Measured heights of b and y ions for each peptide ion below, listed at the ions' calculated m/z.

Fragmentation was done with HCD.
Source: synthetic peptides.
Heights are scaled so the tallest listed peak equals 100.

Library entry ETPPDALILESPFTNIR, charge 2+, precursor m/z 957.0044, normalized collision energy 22
[724.351, 4] b7
[747.415, 6] y6
[834.447, 10] y7
[837.435, 6] b8
[841.959, 100] y15++
[950.519, 4] b9
[963.489, 8] y8
[1076.573, 12] y9
[1079.562, 4] b10
[1189.658, 8] y10
[1302.742, 4] y11

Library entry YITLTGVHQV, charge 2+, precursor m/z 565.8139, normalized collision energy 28
[118.086, 2] y1
[246.145, 2] y2
[277.155, 30] b2
[378.202, 14] b3
[383.204, 22] y3
[427.740, 1] y8++
[482.272, 2] y4
[539.294, 16] y5
[592.334, 2] b5
[640.341, 37] y6
[753.425, 19] y7
[854.473, 100] y8
[967.557, 5] y9

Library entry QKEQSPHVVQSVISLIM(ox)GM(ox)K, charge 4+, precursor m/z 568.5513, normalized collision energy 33
[147.113, 40] y1
[257.161, 4] b2
[294.148, 11] y2
[306.148, 16] y5++
[351.170, 42] y3
[362.690, 4] y6++
[387.872, 6] b10+++
[406.206, 5] y7++
[418.206, 16] b7++
[467.741, 22] b8++
[498.205, 54] y4
[514.262, 4] b4
[517.275, 31] b9++
[581.304, 33] b10++
[601.294, 6] b5
[611.289, 75] y5
[624.820, 86] b11++
[629.334, 4] y17+++
[674.354, 35] b12++
[724.373, 31] y6
[730.896, 12] b13++
[811.405, 100] y7
[924.489, 32] y8
[1033.542, 6] b9

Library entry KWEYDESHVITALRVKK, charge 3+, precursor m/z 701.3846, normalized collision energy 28
[147.113, 11] y1
[275.208, 3] y2
[315.182, 9] b2
[374.276, 1] y3
[444.224, 7] b3
[464.819, 2] y8++
[514.353, 5] y9++
[530.377, 5] y4
[538.228, 80] b8++
[582.882, 6] y10++
[587.762, 52] b9++
[607.287, 2] b4
[626.398, 11] y11++
[643.461, 8] y5
[644.304, 14] b10++
[690.920, 15] y12++
[694.828, 6] b11++
[714.498, 16] y6
[722.314, 6] b5
[730.346, 2] b12++
[748.433, 9] y13++
[815.546, 51] y7
[829.965, 32] y14++
[851.357, 5] b6
[864.939, 2] b14++
[894.486, 73] y15++
[914.473, 10] b15++
[928.630, 62] y8
[938.389, 12] b7
[978.521, 22] b16++
[987.526, 100] y16++
[1027.699, 17] y9
[1075.448, 10] b8
[1164.758, 2] y10
[1174.516, 1] b9
[1251.790, 1] y11

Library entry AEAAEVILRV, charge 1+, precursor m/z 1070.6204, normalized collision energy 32
[201.087, 7] b2
[272.124, 29] b3
[274.187, 7] y2
[343.161, 18] b4
[387.271, 11] y3
[472.204, 64] b5
[500.355, 14] y4
[571.272, 93] b6
[599.424, 71] y5
[684.356, 43] b7
[728.466, 7] y6
[797.440, 11] b8
[799.504, 7] y7
[870.541, 100] y8
[953.541, 46] b9

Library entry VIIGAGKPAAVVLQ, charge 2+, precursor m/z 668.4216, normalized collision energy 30
[147.076, 100] y1
[213.160, 48] b2
[260.160, 80] y2
[326.244, 7] b3
[359.229, 6] y3
[383.265, 5] b4
[439.777, 6] b10++
[454.302, 8] b5
[489.311, 14] b11++
[511.324, 4] b6
[538.845, 3] b12++
[639.419, 9] b7
[697.424, 6] y7
[736.472, 7] b8
[807.509, 4] b9
[878.546, 15] b10
[882.541, 7] y9
[953.578, 3] y10
[977.614, 52] b11
[1010.599, 19] y11
[1076.683, 36] b12
[1123.683, 16] y12
[1189.767, 11] b13

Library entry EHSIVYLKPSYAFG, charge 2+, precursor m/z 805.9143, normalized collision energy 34
[223.108, 21] y2
[267.109, 100] b2
[294.145, 2] y3
[354.141, 47] b3
[457.208, 2] y4
[467.225, 13] b4
[566.293, 21] b5
[641.293, 28] y6
[729.357, 10] b6
[769.388, 17] y7
[842.441, 8] b7
[882.472, 2] y8
[970.536, 5] b8
[1045.535, 8] y9
[1144.604, 7] y10
[1257.688, 2] y11
[1344.720, 7] y12